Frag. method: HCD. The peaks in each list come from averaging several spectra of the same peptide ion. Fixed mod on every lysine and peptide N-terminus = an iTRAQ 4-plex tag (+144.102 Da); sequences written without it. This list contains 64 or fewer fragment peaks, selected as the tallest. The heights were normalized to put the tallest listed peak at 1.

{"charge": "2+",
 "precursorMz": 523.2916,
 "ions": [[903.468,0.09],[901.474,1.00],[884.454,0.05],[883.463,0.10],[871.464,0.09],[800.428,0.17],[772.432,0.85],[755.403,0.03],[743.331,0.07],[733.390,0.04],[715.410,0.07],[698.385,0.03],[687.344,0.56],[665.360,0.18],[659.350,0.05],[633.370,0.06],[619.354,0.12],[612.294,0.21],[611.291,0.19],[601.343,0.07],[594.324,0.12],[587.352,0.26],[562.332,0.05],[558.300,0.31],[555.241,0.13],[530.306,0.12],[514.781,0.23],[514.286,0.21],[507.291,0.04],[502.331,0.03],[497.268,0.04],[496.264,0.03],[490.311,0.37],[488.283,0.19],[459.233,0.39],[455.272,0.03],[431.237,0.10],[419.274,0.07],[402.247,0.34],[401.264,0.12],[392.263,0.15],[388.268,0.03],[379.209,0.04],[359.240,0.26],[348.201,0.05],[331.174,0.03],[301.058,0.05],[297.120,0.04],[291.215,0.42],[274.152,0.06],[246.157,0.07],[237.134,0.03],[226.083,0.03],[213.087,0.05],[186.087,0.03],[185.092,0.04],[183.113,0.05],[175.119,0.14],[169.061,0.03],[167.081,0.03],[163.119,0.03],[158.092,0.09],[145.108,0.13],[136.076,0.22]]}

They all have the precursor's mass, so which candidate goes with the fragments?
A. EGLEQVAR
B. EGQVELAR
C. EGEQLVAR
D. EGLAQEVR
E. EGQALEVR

B

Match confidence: very high, 99%
Fragment matches:
whole tag: 145.108
y1-NH3: 158.092
y1: 175.119
int. GQ: 186.087
y2: 246.157
b1: 274.152
b2: 331.174
y3: 359.240
a3: 431.237
b3: 459.233
y4: 488.283
p-H2O++: 514.286
p-NH3++: 514.781
a4: 530.306
b4: 558.300
y5: 587.352
a5: 659.350
b5: 687.344
y6-NH3: 698.385
y6: 715.410
y7-NH3: 755.403
y7: 772.432
b6: 800.428
b7: 871.464